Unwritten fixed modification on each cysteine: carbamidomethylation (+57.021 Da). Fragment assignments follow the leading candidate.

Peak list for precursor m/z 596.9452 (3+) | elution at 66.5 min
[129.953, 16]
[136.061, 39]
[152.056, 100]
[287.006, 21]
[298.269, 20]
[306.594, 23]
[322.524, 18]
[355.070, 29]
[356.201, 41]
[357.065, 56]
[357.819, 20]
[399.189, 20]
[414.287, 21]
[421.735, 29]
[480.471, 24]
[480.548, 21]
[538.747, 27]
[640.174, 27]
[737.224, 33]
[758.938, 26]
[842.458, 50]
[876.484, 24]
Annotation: y8 842.46, y8^2+ 421.74, b5 640.17, b6 737.22
Candidate: T(ph)PS(ph)PPPPIPEDIALGK (prob. 0.60) / something unlisted (prob. 0.40)

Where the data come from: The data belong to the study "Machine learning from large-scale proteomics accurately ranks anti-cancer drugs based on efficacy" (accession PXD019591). Organism: Homo sapiens. Recorded for this sample: material: cancer cell line. The digesting enzyme was trypsin. Data were collected on Q Exactive Plus.